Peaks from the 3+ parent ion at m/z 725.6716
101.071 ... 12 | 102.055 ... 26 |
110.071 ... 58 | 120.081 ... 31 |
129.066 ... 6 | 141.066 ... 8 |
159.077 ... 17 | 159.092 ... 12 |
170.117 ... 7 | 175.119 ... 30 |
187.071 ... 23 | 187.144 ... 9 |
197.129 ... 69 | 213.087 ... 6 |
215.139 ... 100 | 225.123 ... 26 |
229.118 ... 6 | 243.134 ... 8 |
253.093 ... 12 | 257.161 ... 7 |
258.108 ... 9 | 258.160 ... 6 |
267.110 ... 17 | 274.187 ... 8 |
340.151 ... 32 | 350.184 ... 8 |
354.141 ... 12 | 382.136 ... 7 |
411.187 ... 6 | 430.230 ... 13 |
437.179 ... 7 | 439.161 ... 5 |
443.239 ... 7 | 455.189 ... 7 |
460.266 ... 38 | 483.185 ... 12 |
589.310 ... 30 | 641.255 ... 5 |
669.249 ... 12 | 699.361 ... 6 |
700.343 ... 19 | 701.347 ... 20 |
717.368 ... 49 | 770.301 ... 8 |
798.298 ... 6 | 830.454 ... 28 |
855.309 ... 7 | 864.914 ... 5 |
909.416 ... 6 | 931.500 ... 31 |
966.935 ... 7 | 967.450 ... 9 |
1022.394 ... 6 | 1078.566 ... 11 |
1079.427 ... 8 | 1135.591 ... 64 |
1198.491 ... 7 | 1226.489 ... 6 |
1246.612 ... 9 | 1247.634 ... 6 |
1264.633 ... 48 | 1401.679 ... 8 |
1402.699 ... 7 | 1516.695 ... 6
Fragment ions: 175.119 -> y1; 274.187 -> y2; 460.266 -> y3; 589.310 -> y4; 717.368 -> y5; 830.454 -> y6; 931.500 -> y7; 1078.566 -> y8; 1135.591 -> y9; 1264.633 -> y10; 1401.679 -> y11; 701.347 -> y11(2+); 909.416 -> y15(2+); 966.935 -> y16(2+); 243.134 -> b2; 257.161 -> y2-17; 443.239 -> y3-17; 699.361 -> y5-18; 700.343 -> y5-17; 350.184 -> y5-18(2+); 1246.612 -> y10-18; 225.123 -> b2-18; 340.151 -> b3-18; 411.187 -> b4-18; 1022.394 -> b9-18; 1079.427 -> b10-18; 1226.489 -> b11-18; 102.055 -> a1; 215.139 -> a2; 159.077 -> internal-DA-28; 187.071 -> internal-DA; 229.118 -> internal-LD; 253.093 -> internal-DH; 258.108 -> internal-QE; 267.110 -> internal-HE; 354.141 -> internal-TDH; 382.136 -> internal-DHE; 483.185 -> internal-ETDH; 101.071 -> imm. Q; 110.071 -> imm. H; 120.081 -> imm. F; 159.092 -> imm. W
Interpretation: ELDAETDHEGFTLQEWVR (99%)
PTMs: none | Chemical formula: C95H139N25O34 | Calculated monoisotopic mass: 2173.9916 Da | Taxon: Haloferax volcanii

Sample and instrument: Origin (species): Haloferax volcanii. Sample details: material: cytoplasmic extract, nickel affinity eluate; extract: His6-tag co-affinity isolation, tryptic digest. The digesting enzyme was trypsin. Setup: LTQ Orbitrap Velos, HCD.